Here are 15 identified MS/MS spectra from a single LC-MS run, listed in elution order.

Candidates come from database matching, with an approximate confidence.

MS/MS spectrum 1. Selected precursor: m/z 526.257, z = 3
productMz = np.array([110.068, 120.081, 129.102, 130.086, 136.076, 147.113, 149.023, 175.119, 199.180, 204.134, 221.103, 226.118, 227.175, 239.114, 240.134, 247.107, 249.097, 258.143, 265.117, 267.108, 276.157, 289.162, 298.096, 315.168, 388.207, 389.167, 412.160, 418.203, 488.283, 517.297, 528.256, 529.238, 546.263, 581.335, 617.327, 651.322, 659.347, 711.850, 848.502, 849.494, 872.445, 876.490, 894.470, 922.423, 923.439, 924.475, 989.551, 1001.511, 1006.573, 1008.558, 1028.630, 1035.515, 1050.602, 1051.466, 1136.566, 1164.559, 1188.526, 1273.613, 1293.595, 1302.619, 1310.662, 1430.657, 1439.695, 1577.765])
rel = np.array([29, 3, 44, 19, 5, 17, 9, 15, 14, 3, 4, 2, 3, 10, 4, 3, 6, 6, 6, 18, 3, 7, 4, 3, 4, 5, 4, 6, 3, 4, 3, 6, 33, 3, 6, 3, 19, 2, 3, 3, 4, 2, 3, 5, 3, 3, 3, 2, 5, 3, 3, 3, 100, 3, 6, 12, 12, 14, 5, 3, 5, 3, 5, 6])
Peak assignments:
- 147.113: y1 +K
- 276.157: y2 +E
- 1310.662: y10
- 1439.695: y11 +E
- 267.108: b2 +HE
- 1188.526: b9
- 1430.657: b11 +LE
- 129.102: y1-H2O
- 130.086: y1-NH3
- 258.143: y2-H2O
- 711.850: y11-NH3 2+
- 249.097: b2-H2O
- 412.160: b3-H2O
- 239.114: a2
- 136.076: Y immonium
What it could be: {"HEYESKREELEK": "high, 90%"}
PTMs: none; Calculated monoisotopic mass: 1575.7529 Da; Intensity explained: 29%; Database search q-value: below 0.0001

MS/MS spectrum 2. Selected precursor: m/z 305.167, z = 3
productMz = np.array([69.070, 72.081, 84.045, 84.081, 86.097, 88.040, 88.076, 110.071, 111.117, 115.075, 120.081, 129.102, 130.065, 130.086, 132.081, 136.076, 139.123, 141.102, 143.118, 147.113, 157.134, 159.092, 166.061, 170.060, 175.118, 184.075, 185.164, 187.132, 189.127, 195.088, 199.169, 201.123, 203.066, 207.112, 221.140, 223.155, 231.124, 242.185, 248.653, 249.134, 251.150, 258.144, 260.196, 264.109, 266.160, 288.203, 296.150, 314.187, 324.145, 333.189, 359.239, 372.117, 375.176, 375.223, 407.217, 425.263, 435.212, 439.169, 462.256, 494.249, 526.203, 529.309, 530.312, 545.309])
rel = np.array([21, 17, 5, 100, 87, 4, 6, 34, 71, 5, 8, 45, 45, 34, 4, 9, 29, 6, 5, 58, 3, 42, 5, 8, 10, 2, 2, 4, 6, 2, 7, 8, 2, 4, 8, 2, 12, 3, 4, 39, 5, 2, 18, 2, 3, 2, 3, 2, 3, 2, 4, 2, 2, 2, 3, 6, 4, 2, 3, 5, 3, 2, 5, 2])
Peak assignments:
- 147.113: y1 +K
- 260.196: y2 +I
- 375.223: y3 +D
- 462.256: y4 +S
- 266.160: b2 +KH
- 129.102: y1-H2O
- 130.086: y1-NH3
- 242.185: y2-H2O
- 249.134: b2-NH3
- 435.212: b3-NH3
- 526.203: internal HWSD
- 84.081: K-NH3 immonium
- 86.097: L/I immonium
- 88.040: D immonium
- 110.071: H immonium
- 159.092: W immonium
What it could be: {"KHWSDIK": "very high, 99%"}
PTMs: none; Calculated monoisotopic mass: 912.4818 Da; Intensity explained: 56%; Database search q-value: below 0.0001

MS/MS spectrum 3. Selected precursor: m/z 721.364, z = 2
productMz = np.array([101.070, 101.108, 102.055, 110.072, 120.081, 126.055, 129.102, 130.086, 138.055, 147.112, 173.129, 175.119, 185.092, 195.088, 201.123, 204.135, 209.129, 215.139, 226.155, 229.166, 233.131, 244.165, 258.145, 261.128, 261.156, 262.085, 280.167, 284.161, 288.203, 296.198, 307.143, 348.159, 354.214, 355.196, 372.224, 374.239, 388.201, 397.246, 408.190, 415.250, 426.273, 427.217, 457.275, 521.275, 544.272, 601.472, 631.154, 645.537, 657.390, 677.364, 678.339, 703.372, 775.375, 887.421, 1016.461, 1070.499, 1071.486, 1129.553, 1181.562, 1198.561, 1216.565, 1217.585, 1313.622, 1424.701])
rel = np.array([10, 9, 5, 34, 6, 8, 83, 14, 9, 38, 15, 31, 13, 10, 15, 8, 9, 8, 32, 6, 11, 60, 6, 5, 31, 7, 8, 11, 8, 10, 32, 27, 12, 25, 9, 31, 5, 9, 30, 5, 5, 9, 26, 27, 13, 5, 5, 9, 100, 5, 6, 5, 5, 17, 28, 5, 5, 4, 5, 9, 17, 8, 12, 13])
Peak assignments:
- 147.112: y1 +K
- 244.165: y2 +P
- 372.224: y3 +Q
- 544.272: y5 +GD
- 887.421: y8 +TNQ
- 1016.461: y9 +E
- 1129.553: y10 +I
- 1216.565: y11 +S
- 1313.622: y12 +P
- 226.155: b2 +KP
- 426.273: b4 +SI
- 1070.499: b10
- 1198.561: b11 +Q
- 129.102: y1-H2O
- 130.086: y1-NH3
- 354.214: y3-H2O
- 355.196: y3-NH3
- 209.129: b2-NH3
- 1181.562: b11-NH3
- 101.108: a1
- 427.217: internal PSIE
- 101.070: Q immonium
- 102.055: E immonium
What it could be: {"KPSIETNQGDQPK": "very high, 99%"}
PTMs: none; Calculated monoisotopic mass: 1440.7209 Da; Intensity explained: 41%; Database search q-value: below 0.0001

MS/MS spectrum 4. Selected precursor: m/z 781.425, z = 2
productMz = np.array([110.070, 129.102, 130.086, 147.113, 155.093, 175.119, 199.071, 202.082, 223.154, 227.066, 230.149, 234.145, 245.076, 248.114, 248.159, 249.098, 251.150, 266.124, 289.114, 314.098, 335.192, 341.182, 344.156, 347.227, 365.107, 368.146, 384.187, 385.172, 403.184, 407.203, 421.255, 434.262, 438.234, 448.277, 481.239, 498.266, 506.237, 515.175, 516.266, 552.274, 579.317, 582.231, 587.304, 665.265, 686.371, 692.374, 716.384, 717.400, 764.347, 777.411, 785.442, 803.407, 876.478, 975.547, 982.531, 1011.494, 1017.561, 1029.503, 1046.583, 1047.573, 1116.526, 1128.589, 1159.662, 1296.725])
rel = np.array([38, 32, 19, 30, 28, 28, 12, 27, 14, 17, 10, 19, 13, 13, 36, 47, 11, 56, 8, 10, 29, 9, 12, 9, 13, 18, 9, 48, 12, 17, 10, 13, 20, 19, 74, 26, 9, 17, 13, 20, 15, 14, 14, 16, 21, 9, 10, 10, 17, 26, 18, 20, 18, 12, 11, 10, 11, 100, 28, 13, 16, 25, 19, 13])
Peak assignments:
- 147.113: y1 +K
- 234.145: y2 +S
- 335.192: y3 +T
- 434.262: y4 +V
- 777.411: y7 +SQQ
- 876.478: y8 +V
- 975.547: y9 +V
- 1046.583: y10 +A
- 1159.662: y11 +I
- 1296.725: y12 +H
- 266.124: b2 +HQ
- 403.184: b3 +H
- 516.266: b4 +I
- 587.304: b5 +A
- 686.371: b6 +V
- 785.442: b7 +V
- 1128.589: b10 +SQQ
- 129.102: y1-H2O
- 130.086: y1-NH3
- 248.114: b2-H2O
- 249.098: b2-NH3
- 385.172: b3-H2O
- 223.154: internal HI-CO
- 251.150: internal HI
- 344.156: internal SQQ
- 421.255: internal HIAV
- 110.070: H immonium
What it could be: {"HQHIAVVSQQVTSK": "very high, 99%"}
PTMs: none; Calculated monoisotopic mass: 1560.8372 Da; Intensity explained: 46%; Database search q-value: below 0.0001

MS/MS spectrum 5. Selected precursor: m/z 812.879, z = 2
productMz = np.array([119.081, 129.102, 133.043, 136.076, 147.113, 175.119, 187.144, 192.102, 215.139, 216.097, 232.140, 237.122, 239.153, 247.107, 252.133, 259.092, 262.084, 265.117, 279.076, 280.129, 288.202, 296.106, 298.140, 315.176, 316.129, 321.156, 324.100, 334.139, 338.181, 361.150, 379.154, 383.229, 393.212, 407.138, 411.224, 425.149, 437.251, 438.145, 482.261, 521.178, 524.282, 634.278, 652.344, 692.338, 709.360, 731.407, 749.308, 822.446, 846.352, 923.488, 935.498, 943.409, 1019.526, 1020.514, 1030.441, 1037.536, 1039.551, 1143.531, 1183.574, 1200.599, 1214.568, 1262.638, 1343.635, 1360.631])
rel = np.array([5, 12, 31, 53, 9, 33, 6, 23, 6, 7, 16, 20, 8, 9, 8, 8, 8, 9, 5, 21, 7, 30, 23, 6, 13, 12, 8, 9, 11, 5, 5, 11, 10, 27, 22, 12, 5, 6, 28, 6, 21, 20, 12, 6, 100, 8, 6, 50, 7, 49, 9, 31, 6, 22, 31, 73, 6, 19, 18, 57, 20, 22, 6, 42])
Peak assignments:
- 175.119: y1 +R
- 338.181: y2 +Y
- 437.251: y3 +V
- 524.282: y4 +S
- 652.344: y5 +Q
- 709.360: y6 +G
- 822.446: y7 +L
- 923.488: y8 +T
- 1037.536: y9 +N
- 1200.599: y10 +Y
- 1360.631: y11 +C[Carbamidomethyl]
- 265.117: b2 +YT
- 425.149: b3 +C[Carbamidomethyl]
- 321.156: y2-NH3
- 692.338: y6-NH3
- 1019.526: y9-H2O
- 1020.514: y9-NH3
- 1183.574: y10-NH3
- 247.107: b2-H2O
- 407.138: b3-H2O
- 237.122: a2
- 187.144: internal TL-CO
- 215.139: internal TL
- 216.097: internal NT
- 262.084: internal TC[Carbamidomethyl]
- 296.106: internal C[Carbamidomethyl]Y-CO
- 324.100: internal C[Carbamidomethyl]Y
- 438.145: internal C[Carbamidomethyl]YN
- 133.043: C(cam) immonium
- 136.076: Y immonium
What it could be: {"YTC[Carbamidomethyl]YNTLGQSVYR": "high, 90%"}
PTMs: carbamidomethylation on C3; Calculated monoisotopic mass: 1623.7351 Da; Intensity explained: 63%; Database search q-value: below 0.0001

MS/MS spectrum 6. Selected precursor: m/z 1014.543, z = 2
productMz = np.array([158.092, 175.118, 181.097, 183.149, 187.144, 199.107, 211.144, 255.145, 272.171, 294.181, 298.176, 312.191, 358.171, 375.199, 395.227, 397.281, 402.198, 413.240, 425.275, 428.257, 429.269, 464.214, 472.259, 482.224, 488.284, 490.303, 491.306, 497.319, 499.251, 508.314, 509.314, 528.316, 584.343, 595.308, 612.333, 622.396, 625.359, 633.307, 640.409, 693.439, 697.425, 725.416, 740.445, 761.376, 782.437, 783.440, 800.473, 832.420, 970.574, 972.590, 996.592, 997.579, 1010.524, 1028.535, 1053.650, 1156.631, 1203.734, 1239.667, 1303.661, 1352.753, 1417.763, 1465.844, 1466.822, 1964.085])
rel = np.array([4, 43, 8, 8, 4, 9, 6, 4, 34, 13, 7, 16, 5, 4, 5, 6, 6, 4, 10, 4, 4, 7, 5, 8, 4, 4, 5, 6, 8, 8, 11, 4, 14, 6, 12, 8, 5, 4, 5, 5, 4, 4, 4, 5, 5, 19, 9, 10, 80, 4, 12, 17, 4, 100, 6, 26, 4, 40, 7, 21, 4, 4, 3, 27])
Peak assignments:
- 175.118: y1 +R
- 272.171: y2 +P
- 761.376: y7
- 832.420: y8 +A
- 1028.535: y10 +PV
- 1156.631: y11 +K
- 1303.661: y12 +M[Oxidation]
- 211.144: b2 +PL
- 298.176: b3 +S
- 499.251: b5 +SN
- 612.333: b6 +L
- 725.416: b7 +L
- 158.092: y1-NH3
- 255.145: y2-NH3
- 1010.524: y10-H2O
- 1239.667: y12-CH4SO
- 1352.753: y13-CH4SO
- 482.224: b5-NH3
- 595.308: b6-NH3
- 625.359: b12-H2O 2+
- 183.149: a2
- 584.343: a6
- 697.425: a7
- 402.198: internal LSSN
- 472.259: internal M[Oxidation]KPV
What it could be: {"PLSSNLLM[Oxidation]KPVASSSVEPR": "very high, 99%"}
PTMs: oxidation on M8; Calculated monoisotopic mass: 2027.0721 Da; Intensity explained: 52%; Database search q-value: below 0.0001

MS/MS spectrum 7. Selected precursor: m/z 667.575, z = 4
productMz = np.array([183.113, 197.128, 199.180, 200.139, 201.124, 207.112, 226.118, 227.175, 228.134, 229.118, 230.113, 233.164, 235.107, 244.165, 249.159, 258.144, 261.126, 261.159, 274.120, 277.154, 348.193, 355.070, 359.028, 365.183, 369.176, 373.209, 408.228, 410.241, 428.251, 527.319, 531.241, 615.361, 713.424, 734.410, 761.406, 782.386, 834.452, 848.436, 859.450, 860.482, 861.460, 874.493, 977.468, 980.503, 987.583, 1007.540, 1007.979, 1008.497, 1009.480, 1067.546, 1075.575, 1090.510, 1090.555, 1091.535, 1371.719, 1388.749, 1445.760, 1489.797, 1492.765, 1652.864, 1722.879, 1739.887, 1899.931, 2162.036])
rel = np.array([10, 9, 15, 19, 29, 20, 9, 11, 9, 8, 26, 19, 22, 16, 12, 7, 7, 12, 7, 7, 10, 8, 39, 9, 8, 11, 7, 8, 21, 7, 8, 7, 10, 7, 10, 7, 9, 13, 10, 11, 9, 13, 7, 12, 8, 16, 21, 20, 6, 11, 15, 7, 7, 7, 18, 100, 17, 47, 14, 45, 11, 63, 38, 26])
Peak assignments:
- 615.361: y5
- 1007.540: y9
- 1388.749: y12 +PQR
- 1489.797: y13 +T
- 1652.864: y14 +Y
- 1739.887: y15 +S
- 1899.931: y16 +C[Carbamidomethyl]
- 1007.979: y17 2+ +D
- 2162.036: y18 +F
- 230.113: b3 +TGA
- 1371.719: y12-NH3
- 1722.879: y15-NH3
- 200.139: internal QV-CO
- 207.112: internal AY-CO
- 226.118: internal PQ
- 228.134: internal QV
- 233.164: internal LF-CO
- 235.107: internal AY
- 249.159: internal YL-CO
- 261.159: internal LF
- 277.154: internal YL
- 348.193: internal AYL
What it could be: {"TGAYLFDC[Carbamidomethyl]SYTPQRPGTHQVNVR": "high, 90%"}
PTMs: carbamidomethylation on C8; Calculated monoisotopic mass: 2666.2660 Da; Intensity explained: 54%; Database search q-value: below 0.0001

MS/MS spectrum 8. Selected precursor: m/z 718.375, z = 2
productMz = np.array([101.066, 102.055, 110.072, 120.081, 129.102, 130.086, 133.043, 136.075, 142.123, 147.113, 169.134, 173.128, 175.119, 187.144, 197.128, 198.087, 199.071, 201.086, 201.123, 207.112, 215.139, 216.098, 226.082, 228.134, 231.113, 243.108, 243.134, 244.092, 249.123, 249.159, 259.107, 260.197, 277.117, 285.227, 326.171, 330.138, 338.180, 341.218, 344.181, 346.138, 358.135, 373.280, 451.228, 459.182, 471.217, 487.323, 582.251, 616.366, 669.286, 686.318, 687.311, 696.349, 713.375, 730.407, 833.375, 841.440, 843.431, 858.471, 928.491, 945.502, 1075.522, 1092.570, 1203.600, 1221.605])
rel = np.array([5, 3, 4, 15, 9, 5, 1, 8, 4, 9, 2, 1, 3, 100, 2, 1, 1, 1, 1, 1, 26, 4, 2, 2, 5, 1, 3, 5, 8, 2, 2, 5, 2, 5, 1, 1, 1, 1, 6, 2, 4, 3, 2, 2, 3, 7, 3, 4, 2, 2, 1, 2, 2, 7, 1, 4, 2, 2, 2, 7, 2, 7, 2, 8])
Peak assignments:
- 147.113: y1 +K
- 260.197: y2 +L
- 373.280: y3 +L
- 487.323: y4 +N
- 616.366: y5 +E
- 730.407: y6 +N
- 858.471: y7 +Q
- 945.502: y8 +S
- 1092.570: y9 +F
- 1221.605: y10 +E
- 215.139: b2 +TI
- 344.181: b3 +E
- 129.102: y1-H2O
- 130.086: y1-NH3
- 713.375: y6-NH3
- 841.440: y7-NH3
- 1203.600: y10-H2O
- 197.128: b2-H2O
- 326.171: b3-H2O
- 187.144: a2
- 198.087: internal SQ-H2O
- 216.098: internal SQ
- 226.082: internal NE-H2O
- 228.134: internal NL
- 243.108: internal QN
- 243.134: internal IE
- 244.092: internal NE
- 249.123: internal EF-CO
- 259.107: internal EF-H2O
- 277.117: internal EF
- 330.138: internal SQN
- 341.218: internal NLL
- 358.135: internal NEN
- 459.182: internal SQNE
- 471.217: internal NENL
- 102.055: E immonium
- 120.081: F immonium
What it could be: {"TIEFSQNENLLK": "very high, 99%"}
PTMs: none; Calculated monoisotopic mass: 1434.7355 Da; Intensity explained: 81%; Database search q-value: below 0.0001

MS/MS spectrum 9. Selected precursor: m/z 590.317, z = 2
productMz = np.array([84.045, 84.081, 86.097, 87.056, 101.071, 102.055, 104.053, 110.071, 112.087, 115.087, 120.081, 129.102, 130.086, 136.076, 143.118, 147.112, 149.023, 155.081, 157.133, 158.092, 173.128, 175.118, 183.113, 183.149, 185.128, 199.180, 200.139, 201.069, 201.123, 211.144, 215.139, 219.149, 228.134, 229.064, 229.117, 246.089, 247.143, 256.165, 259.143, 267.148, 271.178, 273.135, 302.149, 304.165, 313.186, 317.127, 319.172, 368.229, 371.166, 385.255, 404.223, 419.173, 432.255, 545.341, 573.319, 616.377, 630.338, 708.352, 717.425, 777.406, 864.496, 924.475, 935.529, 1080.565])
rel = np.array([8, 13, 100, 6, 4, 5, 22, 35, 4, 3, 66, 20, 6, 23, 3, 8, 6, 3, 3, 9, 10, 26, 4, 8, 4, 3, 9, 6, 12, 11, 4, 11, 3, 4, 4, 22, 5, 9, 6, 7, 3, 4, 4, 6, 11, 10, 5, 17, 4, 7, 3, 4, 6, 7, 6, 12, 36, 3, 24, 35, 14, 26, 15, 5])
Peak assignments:
- 175.118: y1 +R
- 385.255: y3 +PI
- 573.319: y5 +GM
- 630.338: y6 +G
- 777.406: y7 +F
- 924.475: y8 +F
- 1080.565: y10 +GV
- 256.165: b3 +VGV
- 158.092: y1-NH3
- 271.178: y2-NH3
- 368.229: y3-NH3
- 129.102: a2
- 183.149: internal PI-CO
- 211.144: internal PI
- 219.149: internal VF-CO
- 247.143: internal VF
- 304.165: internal GVF
- 86.097: L/I immonium
- 104.053: M immonium
- 112.087: R-NH3 immonium
- 120.081: F immonium
What it could be: {"VGVFFGGMPIR": "high, 90%"}
PTMs: none; Calculated monoisotopic mass: 1178.6270 Da; Intensity explained: 55%; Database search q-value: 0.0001
Likely also present: MNAFTALLSGR [z=2] - b2 246.089, b3 317.127, y3 319.172, y4 432.255, y5 545.341, y6 616.377, y7 717.425, y8 864.496, y9 935.529

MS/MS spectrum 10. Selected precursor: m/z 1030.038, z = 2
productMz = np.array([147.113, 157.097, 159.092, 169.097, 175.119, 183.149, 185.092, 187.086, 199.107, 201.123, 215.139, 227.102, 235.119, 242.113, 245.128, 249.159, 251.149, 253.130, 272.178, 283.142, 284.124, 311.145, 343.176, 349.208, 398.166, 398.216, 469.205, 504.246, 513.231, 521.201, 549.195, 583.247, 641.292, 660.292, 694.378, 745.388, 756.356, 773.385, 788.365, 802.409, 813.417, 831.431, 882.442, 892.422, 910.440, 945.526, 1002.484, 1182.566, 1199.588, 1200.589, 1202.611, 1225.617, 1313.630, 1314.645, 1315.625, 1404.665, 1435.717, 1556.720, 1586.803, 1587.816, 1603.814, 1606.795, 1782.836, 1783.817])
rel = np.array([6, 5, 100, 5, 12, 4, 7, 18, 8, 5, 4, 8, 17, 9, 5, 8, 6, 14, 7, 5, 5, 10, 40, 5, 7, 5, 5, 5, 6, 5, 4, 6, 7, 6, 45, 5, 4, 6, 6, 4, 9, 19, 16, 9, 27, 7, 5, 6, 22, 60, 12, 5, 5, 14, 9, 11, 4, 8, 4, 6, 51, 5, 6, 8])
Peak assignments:
- 147.113: y1 +K
- 349.208: y3 +TT
- 694.378: y6 +PTF
- 831.431: y7 +H
- 1435.717: y12
- 1603.814: y14 +PA
- 802.409: y14 2+
- 157.097: b2 +GV
- 343.176: b3 +W
- 813.417: y7-H2O
- 1202.611: y10-H2O
- 169.097: internal PA
- 199.107: internal PT
- 235.119: internal HP
- 251.149: internal LH
- 398.216: internal FLH
- 504.246: internal NEFL
- 513.231: internal PATNE
- 159.092: W immonium
What it could be: {"GVWLPATNEFLHPTFTTK": "high, 90%"}
PTMs: none; Calculated monoisotopic mass: 2058.0575 Da; Intensity explained: 46%; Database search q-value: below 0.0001

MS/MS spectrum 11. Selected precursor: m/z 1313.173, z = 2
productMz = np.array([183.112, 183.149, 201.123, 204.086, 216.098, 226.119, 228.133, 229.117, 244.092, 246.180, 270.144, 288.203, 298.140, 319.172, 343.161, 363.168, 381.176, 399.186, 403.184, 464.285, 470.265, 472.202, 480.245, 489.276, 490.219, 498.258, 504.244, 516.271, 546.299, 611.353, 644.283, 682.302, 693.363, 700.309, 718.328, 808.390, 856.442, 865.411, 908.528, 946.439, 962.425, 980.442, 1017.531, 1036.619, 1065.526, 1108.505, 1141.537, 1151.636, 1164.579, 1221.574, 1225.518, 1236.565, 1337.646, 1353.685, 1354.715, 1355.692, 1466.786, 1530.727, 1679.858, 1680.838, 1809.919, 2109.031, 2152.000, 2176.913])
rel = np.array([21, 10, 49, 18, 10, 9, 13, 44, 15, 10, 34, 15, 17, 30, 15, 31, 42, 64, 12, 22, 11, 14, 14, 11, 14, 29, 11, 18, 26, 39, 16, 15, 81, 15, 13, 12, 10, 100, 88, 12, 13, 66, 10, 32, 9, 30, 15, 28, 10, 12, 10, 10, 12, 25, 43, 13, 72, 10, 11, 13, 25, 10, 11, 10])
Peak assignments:
- 246.180: y2 +VK
- 464.285: y4 +AF
- 611.353: y5 +F
- 908.528: y8 +PTV
- 1036.619: y9 +K
- 1151.636: y10 +D
- 1353.685: y12 +SD
- 1466.786: y13 +L
- 229.117: b2 +EV
- 516.271: b5 +STV
- 718.328: b7 +SD
- 946.439: b9 +VE
- 298.140: b3-H2O
- 399.186: b4-H2O
- 498.258: b5-H2O
- 700.309: b7-H2O
- 1141.537: b11-H2O
- 201.123: a2
- 343.161: internal VEN
- 403.184: internal TVSD
What it could be: {"EVSTVSDVENVLSDDKPTVFAFVK": "very high, 99%"}
PTMs: none; Calculated monoisotopic mass: 2624.3221 Da; Intensity explained: 40%; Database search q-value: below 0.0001

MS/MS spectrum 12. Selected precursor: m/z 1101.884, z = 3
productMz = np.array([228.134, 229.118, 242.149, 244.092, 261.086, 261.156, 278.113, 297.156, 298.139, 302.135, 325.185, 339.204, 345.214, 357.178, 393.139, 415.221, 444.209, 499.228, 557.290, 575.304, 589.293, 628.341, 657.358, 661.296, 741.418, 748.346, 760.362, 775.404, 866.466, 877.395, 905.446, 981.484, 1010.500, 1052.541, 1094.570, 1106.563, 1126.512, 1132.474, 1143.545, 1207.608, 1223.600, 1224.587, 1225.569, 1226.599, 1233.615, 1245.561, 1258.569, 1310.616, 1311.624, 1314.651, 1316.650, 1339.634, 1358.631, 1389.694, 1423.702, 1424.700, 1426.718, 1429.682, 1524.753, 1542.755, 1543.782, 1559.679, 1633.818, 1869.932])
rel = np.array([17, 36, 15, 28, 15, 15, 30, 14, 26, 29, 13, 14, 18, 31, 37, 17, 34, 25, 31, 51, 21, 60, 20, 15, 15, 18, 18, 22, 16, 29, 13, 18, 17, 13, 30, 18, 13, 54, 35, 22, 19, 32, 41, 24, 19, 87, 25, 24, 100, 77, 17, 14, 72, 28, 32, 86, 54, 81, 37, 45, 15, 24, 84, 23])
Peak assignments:
- 575.304: y5
- 866.466: y7 +YK
- 981.484: y8 +D
- 1094.570: y9 +L
- 1869.932: y16
- 278.113: b2 +NY
- 393.139: b3 +D
- 557.290: y5-H2O
- 261.086: b2-NH3
What it could be: {"NYDVQTQSGTINISQAFQTLLDYKPTTEK": "high, 90%"}
PTMs: none; Calculated monoisotopic mass: 3302.6307 Da; Intensity explained: 12%; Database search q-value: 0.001

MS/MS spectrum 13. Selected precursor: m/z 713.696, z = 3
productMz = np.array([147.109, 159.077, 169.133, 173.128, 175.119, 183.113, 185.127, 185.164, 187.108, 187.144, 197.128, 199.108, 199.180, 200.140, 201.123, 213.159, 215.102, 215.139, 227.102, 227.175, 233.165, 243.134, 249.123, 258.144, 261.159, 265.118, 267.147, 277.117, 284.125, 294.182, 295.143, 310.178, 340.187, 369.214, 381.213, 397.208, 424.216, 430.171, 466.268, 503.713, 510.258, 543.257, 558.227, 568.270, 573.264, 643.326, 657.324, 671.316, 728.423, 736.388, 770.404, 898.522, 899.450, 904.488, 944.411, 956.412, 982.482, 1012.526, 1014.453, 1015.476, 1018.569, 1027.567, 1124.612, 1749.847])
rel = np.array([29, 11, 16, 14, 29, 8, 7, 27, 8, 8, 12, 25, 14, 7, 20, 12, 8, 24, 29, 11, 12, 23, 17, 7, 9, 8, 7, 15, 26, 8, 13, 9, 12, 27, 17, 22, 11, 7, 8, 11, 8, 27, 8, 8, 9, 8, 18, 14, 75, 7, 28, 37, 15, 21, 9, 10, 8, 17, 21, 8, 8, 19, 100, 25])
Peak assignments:
- 294.182: y2 +FK
- 381.213: y3 +S
- 510.258: y4 +E
- 657.324: y5 +F
- 770.404: y6 +I
- 899.450: y7 +E
- 1012.526: y8 +I
- 430.171: b3 +YHE
- 558.227: b4 +Q
- 671.316: b5 +L
- 1014.453: b9
What it could be: {"YHEQLGTNALIEIFESFK": "high, 90%"}
PTMs: none; Calculated monoisotopic mass: 2138.0684 Da; Intensity explained: 15%; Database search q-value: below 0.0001

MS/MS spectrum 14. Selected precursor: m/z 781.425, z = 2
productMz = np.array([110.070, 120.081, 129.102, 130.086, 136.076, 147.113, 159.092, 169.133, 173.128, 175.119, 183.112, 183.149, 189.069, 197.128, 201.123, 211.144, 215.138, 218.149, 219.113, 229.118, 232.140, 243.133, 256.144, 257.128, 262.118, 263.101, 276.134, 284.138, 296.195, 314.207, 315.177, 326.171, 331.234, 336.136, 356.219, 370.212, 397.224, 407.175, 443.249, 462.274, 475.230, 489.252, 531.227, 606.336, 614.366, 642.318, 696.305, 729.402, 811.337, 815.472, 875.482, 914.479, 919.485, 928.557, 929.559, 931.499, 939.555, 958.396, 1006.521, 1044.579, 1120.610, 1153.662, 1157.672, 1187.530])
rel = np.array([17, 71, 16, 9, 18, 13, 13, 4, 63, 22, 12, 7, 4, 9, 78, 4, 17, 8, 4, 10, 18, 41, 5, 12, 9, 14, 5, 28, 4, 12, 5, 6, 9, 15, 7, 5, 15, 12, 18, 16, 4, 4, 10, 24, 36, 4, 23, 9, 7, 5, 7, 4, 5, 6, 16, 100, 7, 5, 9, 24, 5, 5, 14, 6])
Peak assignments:
- 147.113: y1 +K
- 218.149: y2 +A
- 331.234: y3 +I
- 614.366: y5 +PW
- 875.482: y7 +FN
- 1006.521: y8 +M
- 201.123: b2 +SI
- 314.207: b3 +L
- 443.249: b4 +E
- 129.102: y1-H2O
- 130.086: y1-NH3
- 729.402: y12-NH3 2+
- 183.112: b2-H2O
- 296.195: b3-H2O
- 173.128: a2
- 356.219: internal ILE
- 397.224: internal PWI
- 120.081: F immonium
- 159.092: W immonium
What it could be: {"SILEIMFNPWIAK": "very high, 99%"}
PTMs: none; Calculated monoisotopic mass: 1560.8374 Da; Intensity explained: 41%; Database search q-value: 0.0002

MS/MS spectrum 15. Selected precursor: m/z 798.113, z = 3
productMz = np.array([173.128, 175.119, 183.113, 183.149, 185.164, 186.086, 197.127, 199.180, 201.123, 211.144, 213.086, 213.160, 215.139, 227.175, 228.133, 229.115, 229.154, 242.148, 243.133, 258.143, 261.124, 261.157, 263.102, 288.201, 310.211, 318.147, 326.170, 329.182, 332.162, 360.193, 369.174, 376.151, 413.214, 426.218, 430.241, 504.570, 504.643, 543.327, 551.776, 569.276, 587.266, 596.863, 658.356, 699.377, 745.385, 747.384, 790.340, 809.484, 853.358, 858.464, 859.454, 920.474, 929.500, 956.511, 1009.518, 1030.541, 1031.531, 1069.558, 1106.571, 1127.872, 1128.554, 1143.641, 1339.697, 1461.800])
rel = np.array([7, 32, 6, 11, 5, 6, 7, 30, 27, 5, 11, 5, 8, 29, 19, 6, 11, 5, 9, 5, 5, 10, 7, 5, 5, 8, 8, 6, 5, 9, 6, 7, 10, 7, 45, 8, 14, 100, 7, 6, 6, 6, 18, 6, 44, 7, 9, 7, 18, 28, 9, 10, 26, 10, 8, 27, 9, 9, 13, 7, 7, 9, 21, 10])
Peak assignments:
- 175.119: y1 +R
- 430.241: y4 +PSA
- 543.327: y5 +L
- 658.356: y6 +D
- 745.385: y7 +S
- 858.464: y8 +L
- 929.500: y9 +A
- 1030.541: y10 +T
- 1143.641: y11 +L
- 227.175: b2 +IL
- 413.214: y4-NH3
- 809.484: b8-NH3
- 956.511: b9-NH3
- 199.180: a2
- 173.128: internal LS-CO
- 183.113: internal LS-H2O
- 183.149: internal LP-CO
- 197.127: internal TI-H2O
- 201.123: internal LS
- 211.144: internal LP
- 215.139: internal TI
- 228.133: internal LN
- 261.124: internal M[Oxidation]I
- 318.147: internal IGM[Oxidation]
- 326.170: internal DLP
- 329.182: internal LNT
What it could be: {"ILLNTTIGM[Oxidation]IYLTALSDLPSAR": "high, 90%"}
PTMs: oxidation on M9; Calculated monoisotopic mass: 2391.3083 Da; Intensity explained: 63%; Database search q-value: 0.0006

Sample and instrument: Sample source (organism): Schistosoma mansoni. Sample details: material: male head; time: adult, 45 days after mouse infection; sex: male. Proteins were cut into peptides with trypsin.